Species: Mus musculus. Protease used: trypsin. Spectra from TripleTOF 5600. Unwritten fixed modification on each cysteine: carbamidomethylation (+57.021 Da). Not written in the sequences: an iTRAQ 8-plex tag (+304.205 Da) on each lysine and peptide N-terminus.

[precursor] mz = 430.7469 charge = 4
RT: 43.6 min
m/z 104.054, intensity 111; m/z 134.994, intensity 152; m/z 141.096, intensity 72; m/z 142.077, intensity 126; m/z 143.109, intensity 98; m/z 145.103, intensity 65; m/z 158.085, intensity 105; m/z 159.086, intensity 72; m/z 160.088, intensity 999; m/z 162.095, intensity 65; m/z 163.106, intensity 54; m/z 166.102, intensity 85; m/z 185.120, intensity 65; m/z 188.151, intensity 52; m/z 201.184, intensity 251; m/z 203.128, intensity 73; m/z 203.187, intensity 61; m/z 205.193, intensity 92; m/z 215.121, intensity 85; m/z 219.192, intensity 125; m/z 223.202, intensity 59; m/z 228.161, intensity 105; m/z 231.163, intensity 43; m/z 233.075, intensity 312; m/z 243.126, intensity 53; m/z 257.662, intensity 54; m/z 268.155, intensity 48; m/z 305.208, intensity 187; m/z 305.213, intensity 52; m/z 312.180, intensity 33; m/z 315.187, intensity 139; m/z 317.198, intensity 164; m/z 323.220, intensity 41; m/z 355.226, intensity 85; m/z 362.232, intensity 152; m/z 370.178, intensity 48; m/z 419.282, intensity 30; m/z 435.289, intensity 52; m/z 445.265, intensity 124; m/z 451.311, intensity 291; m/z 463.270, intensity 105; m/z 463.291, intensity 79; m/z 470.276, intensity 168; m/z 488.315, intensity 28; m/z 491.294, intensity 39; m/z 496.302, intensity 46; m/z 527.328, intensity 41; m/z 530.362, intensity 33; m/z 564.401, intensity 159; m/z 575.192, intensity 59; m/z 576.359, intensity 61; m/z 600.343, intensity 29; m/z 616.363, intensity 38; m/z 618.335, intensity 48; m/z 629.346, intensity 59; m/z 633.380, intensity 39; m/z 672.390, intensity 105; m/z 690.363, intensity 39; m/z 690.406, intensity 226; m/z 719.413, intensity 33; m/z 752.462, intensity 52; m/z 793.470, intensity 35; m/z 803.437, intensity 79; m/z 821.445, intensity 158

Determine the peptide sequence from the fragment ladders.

The uncharged mass of the precursor at m/z 430.7469 (4+) is 1718.958 Da.

y-ion series, C-terminus onward, starting at 19.018 (water plus a proton):
y1 451.311: +432.293 = K(+304.21)
y2 564.401: +113.090 = L/I
y4 752.462: +188.061 = a gap that fits G + M, or S + T (order open)
Between the last y ion and the whole peptide (MH+): 967.50 = an open gap

b series, N-terminal end first, starting from the mass of a proton (1.007):
b1 362.232: +361.225 = G with the terminal +304.21
b2 463.291: +101.059 = T
b3 576.359: +113.068 = L/I
b4 633.380: +57.021 = G
b5 690.406: +57.026 = G
b6 821.445: +131.039 = M

From b 821.445, y 752.462 and the neutral mass: 147.07 = F

So far the sequence reads GTLGGMF(188.061 Da)LK, with masses in place of the unread parts. L stands for leucine or isoleucine, which have the same mass.

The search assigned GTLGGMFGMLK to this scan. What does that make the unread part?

188.061 = GM (calculated 188.062)
Whole peptide: calculated 1718.967 Da, measured 1718.958.

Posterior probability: 0.99
Ion assignments:
- 451.311: y1
- 564.401: y2
- 752.462: y4
- 629.346: y9++
- 362.232: b1
- 463.291: b2
- 576.359: b3
- 633.380: b4
- 690.406: b5
- 821.445: b6
- 445.265: b2-H2O
- 672.390: b5-H2O
- 803.437: b6-H2O
- 435.289: a2
- 104.054: Imm-M
- 305.213: whole tag